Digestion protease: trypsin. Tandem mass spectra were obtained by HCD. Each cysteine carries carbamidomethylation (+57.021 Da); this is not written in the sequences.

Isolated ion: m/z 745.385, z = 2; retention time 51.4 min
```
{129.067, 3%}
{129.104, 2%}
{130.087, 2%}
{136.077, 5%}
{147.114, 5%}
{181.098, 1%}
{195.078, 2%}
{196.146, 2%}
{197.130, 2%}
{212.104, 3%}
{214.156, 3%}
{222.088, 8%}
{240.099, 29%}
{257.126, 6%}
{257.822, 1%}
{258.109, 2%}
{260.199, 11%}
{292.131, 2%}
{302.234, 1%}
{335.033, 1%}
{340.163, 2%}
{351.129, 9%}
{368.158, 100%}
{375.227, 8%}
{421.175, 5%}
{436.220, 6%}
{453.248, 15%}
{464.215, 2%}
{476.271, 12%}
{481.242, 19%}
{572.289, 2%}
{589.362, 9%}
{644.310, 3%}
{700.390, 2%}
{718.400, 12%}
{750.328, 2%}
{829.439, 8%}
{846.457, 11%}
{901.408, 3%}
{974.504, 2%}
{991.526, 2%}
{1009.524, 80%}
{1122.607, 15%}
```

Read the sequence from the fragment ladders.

The precursor has m/z 745.385 and charge 2+, which gives a neutral mass of 1488.755 Da.

From the C-terminus, the y series, with water plus one proton (19.018) as its origin:
y1 147.114: +128.096 = K
y2 260.199: +113.085 = L/I
y3 375.227: +115.028 = D
y4 476.271: +101.044 = T
y5 589.362: +113.091 = L/I
y6 718.400: +129.038 = E
y7 846.457: +128.057 = Q
y8 1009.524: +163.067 = Y
y9 1122.607: +113.083 = L/I
Subtracting the last y ion from MH+: 367.16 = an open gap

Start at 1.007 (a proton) and follow the b series from the N-terminus:
b? 240.099: +239.092 = an open gap
b? 368.158: +128.059 = Q
b? 481.242: +113.084 = L/I
b? 644.310: +163.068 = Y
b? 901.408: +257.098 = possibly A + W, or C(+57.02) + P, or E + Q (order not shown)

So far the sequence reads [239.092 Da]QLYQELTDLK, with masses in place of the unread parts. Leu and Ile weigh the same, so both are written L.

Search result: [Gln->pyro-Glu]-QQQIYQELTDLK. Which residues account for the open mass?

239.092: [Gln->pyro-Glu]-QQ, 239.091 by calculation
Whole peptide: calculated 1488.746 Da, measured 1488.755.

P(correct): 99%
Fragment ions:
129.10  y1-H2O
130.09  y1-NH3
136.08  imm(Y)
147.11  y1
212.10  a2
222.09  b2-H2O
240.10  b2
257.13  int(QQ)
258.11  int(QE)
260.20  y2
292.13  int(YQ)
340.16  a3
351.13  b3-NH3
368.16  b3
375.23  y3
421.18  int(YQE)
453.25  a4
464.22  b4-NH3
476.27  y4
481.24  b4
589.36  y5
644.31  b5
700.39  y6-H2O
718.40  y6
829.44  y7-NH3
846.46  y7
901.41  b7
991.53  y8-H2O
1009.52  y8
1122.61  y9